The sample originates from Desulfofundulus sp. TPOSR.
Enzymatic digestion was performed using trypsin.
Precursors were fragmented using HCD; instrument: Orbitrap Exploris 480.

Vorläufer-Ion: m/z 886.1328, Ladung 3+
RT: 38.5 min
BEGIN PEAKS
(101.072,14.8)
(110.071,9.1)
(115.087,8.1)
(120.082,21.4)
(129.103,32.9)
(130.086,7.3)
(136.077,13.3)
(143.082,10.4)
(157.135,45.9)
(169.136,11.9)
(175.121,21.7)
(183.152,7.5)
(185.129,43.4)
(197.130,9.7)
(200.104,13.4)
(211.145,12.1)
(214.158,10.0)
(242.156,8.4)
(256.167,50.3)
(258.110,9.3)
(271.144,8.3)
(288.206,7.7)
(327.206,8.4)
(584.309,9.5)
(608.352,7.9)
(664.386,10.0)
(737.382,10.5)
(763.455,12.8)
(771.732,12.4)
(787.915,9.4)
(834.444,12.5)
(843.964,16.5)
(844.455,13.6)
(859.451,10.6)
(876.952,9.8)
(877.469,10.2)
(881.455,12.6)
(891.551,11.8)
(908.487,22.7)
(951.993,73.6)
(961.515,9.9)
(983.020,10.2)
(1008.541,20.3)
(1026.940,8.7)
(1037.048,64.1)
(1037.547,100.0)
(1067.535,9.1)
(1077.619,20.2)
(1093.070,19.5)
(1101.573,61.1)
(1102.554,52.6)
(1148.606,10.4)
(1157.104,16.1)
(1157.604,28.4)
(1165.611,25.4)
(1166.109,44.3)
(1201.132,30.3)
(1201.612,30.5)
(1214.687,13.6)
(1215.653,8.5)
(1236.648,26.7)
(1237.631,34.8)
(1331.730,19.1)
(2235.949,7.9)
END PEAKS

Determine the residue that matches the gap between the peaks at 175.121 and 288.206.
That is a gap of 113.085, so it matches leucine or isoleucine (L/I) (residue mass 113.084).

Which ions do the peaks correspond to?
175.121	y1 +R
288.206	y2 +L
664.386	y5 +VNY
763.455	y6 +V
891.551	y7 +K
1077.619	y8 +W
1214.687	y9 +H
843.964	y13(2+)
908.487	y14(2+) +E
951.993	y15(2+) +S
1008.541	y16(2+) +I
1037.048	y17(2+) +G
1101.573	y18(2+) +E
1165.611	y19(2+) +Q
1201.132	y20(2+) +A
1236.648	y21(2+) +A
185.129	b2 +AL
256.167	b3 +A
327.206	b4 +A
584.309	b6 +QE
1093.070	y18-NH3(2+)
1157.104	y19-NH3(2+)
737.382	b8-NH3
1037.547	b19-H2O(2+)
157.135	a2
115.087	int AA-CO
143.082	int AA
200.104	int AQ
258.110	int QE
271.144	int AAQ
101.072	immonium Q
110.071	immonium H
136.077	immonium Y
1157.604	y19-NH3(2+) isotope
1166.109	y19(2+) isotope

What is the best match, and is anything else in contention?
ALAAQEGISELTEEHWKVVNYLR
Reliability: confident, 99%
Competing matches: none found